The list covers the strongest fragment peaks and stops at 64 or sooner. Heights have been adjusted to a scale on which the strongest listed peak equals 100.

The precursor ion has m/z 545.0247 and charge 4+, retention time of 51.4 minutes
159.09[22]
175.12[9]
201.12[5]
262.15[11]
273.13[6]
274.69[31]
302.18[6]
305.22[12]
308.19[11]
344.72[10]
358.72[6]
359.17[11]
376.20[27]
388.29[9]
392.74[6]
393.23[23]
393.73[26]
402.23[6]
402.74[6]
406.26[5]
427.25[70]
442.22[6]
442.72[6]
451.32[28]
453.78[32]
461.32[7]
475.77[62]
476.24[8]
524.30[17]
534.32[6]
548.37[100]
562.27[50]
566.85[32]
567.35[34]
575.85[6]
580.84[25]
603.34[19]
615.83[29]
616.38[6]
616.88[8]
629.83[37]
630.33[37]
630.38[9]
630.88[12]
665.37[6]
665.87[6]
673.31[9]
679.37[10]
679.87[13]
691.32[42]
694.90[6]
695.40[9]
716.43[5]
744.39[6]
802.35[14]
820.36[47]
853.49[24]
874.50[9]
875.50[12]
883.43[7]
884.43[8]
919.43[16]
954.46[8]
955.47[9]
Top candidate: (tmtpro)-RPPES(ph)PPIVEEWNSR
ID confidence: 0.99
Mass error: +2.7 ppm
Cleavages seen: 10 of 14
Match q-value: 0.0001
Assignments: y1 175.12 | y2 262.15 | y3 376.20 | y4 562.27 | y5 691.32 | y6 820.36 | y7 919.43 | b1 461.32 | b4^2 392.74 | b5^2 476.24 | b8^2 629.83 | b9^2 679.37 | y3-NH3 359.17 | y4-NH3^2 273.13 | y5-H2O 673.31 | y6-H2O 802.35 | b5-H3PO4 853.49 | b5-H3PO4^2 427.25 | b6-H3PO4^2 475.77 | b7-H3PO4^2 524.30 | b8-H3PO4^2 580.84 | b9-H3PO4^2 630.38 | b10-H3PO4^2 694.90 | imm. W 159.09 | whole tag 305.22 | b8^2+i 630.33 | b9-H3PO4^2+i 630.88 | b9^2+i 679.87 | b10-H3PO4^2+i 695.40

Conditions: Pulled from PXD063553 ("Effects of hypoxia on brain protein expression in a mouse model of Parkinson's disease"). This sample is of Mus musculus origin. Sample conditions: strain: C57BL/6J; material: substantia nigra; extract: phosphopeptide enrichment (Fe-NTA); method: TMTpro multiplex, Orbitrap LC-MS/MS; mixed conditions: alpha-synuclein monomer or preformed fibril injection, normoxia (21% oxygen) or hypoxia (11% oxygen). Digestion: trypsin. Peptide fragmentation: HCD.